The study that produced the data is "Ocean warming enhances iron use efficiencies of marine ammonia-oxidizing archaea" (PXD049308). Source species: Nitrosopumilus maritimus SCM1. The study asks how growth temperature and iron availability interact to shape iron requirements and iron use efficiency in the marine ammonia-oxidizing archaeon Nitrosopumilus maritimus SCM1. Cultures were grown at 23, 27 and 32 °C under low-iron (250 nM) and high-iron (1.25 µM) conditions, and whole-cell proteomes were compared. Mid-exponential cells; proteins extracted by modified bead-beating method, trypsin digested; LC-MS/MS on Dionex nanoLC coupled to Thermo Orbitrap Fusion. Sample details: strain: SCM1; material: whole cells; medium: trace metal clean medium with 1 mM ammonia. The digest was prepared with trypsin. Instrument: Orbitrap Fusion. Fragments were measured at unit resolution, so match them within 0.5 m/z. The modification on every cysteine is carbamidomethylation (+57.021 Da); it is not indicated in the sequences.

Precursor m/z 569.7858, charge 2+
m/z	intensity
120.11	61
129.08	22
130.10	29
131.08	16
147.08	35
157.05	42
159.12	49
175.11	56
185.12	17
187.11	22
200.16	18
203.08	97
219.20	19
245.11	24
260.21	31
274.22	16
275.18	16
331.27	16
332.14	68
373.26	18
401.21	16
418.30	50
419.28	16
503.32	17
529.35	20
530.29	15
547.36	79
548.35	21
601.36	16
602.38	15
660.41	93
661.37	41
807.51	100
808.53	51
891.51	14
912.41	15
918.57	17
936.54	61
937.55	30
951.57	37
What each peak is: 147.08: y1 +K, 260.21: y2 +I, 331.27: y3 +A, 418.30: y4 +S, 547.36: y5 +E, 274.22: y5 2+, 660.41: y6 +L, 807.51: y7 +F, 936.54: y8 +E, 203.08: b2 +SD, 332.14: b3 +E, 129.08: y1-H2O, 130.10: y1-NH3, 401.21: y4-NH3, 529.35: y5-H2O, 918.57: y8-H2O, 185.12: b2-H2O, 175.11: a2, 120.11: Imm-F, 419.28: y4 isotope, 548.35: y5 isotope, 661.37: y6 isotope, 808.53: y7 isotope, 937.55: y8 isotope
Top hit: SDEFLESAIK [0.99]
Molecular formula: C50H79N11O19
Monoisotopic mass: 1137.5554 Da
Precursor mass error: +1.5 ppm
Intensity explained: 75%
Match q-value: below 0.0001
Protein: tRNA (guanine(37)-N(1))-methyltransferase (Nmar_0294, A9A406)
Residues: 202-211
Taxon: Nitrosopumilus maritimus
Neutral mass: 1137.557 Da